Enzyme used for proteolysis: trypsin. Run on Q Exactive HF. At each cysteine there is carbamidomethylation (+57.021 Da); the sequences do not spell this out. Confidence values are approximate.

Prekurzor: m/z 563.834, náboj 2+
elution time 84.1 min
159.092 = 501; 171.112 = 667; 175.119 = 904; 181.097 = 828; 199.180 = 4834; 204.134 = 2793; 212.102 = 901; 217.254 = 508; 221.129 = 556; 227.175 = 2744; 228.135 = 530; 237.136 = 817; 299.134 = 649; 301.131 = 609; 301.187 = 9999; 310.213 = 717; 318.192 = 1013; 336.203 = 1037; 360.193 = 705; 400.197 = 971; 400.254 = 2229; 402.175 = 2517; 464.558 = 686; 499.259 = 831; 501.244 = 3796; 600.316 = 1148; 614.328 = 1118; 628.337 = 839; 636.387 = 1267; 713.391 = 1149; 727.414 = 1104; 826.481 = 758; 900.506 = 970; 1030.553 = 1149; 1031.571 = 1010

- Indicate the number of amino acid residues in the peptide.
  10 residues long.

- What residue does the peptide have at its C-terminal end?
  Lysine, K.

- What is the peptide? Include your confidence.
  ILTYHVVPGK (very strong)

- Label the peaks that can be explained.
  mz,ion
199.180,a2
204.134,y2
227.175,b2
237.136,internal HV
301.131,internal YH
301.187,y3
310.213,b3-H2O
336.203,internal HVV
400.197,internal YHV
400.254,y4
402.175,internal TYH
501.244,internal TYHV
636.387,y6
727.414,b6
826.481,b7

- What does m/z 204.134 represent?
  At m/z 204.134 the ion is y2, which denotes the last 2 residues (GK), charge 1+.

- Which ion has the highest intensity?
  What appears at m/z 301.187 is y3, namely the last 3 residues (PGK), charge 1+.

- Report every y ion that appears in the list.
  y2, y3, y4 and y6.